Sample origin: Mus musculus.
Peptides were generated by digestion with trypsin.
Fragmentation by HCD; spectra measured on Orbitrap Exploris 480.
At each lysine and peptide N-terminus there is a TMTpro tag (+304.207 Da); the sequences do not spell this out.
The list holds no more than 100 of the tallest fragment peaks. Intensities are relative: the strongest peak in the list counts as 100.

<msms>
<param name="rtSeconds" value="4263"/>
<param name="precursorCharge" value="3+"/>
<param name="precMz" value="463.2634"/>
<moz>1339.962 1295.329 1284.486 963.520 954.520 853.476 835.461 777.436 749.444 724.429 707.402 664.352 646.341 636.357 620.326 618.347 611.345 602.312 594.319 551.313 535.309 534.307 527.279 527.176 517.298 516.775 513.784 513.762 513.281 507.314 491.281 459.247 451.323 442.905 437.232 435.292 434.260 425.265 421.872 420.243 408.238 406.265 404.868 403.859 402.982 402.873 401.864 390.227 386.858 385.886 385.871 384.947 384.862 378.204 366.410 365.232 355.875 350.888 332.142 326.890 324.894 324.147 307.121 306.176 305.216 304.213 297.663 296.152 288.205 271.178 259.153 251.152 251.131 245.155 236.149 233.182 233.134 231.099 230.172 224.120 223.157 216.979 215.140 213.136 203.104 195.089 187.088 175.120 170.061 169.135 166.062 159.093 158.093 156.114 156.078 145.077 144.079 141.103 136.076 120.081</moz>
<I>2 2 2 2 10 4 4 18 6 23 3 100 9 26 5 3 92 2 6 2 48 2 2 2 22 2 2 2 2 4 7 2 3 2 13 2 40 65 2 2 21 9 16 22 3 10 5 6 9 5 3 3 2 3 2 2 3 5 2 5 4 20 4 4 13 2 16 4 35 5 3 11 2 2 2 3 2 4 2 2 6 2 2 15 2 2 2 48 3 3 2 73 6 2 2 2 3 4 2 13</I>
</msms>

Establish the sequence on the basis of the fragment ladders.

Precursor m/z 463.2634 at 3+ works out to 1386.768 Da neutral mass.

y ladder as read from the C-terminus, with water plus a proton (19.018) as the base:
y1 175.120: +156.102 = R
y2 288.205: +113.085 = L/I
y3 425.265: +137.060 = H
y4 611.345: +186.080 = W
y5 724.429: +113.084 = L/I
y6 853.476: +129.047 = E
y7 954.520: +101.044 = T
Going from the last y ion to the whole peptide (MH+): 433.26 = E with the terminal +304.21

b ions read from the N-terminal end; the starting point is a proton (1.007):
b1 434.260: +433.253 = E with the terminal +304.21
b2 535.309: +101.049 = T
b3 664.352: +129.043 = E
b4 777.436: +113.084 = L/I
b5 963.520: +186.084 = W
What remains between the final b ion and the whole peptide (MH+, less water)? 406.25 = a stretch that the mass alone does not identify

The matching sequence is ETEIWHLR, which has a calculated mass of 1386.758 Da. Telling L from I takes more than these masses.

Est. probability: 99%
Interpreted peaks: b3 664.352; y4 611.345; immonium W 159.093; y3 425.265; y1 175.120; b2 535.309; b1 434.260; y2 288.205; a3 636.357; y5 724.429; b2-H2O 517.298; y3-NH3 408.238; internal-WH 324.147; b4 777.436; y4-NH3^2+ 297.663; y3^2+ 213.136; tag ion 305.216; internal-IWH 437.232; internal-HL 251.152; y7 954.520; b3-H2O 646.341; a1 406.265; y1-NH3 158.093; y4-NH3 594.319; internal-HL-CO 223.157; a4 749.444; y2-NH3 271.178; internal-WH-CO 296.152; y4^2+ 306.176; y6-H2O 835.461; y6 853.476; a2 507.314; internal-TE 231.099; y5-NH3 707.402; internal-TE-CO 203.104; b5 963.520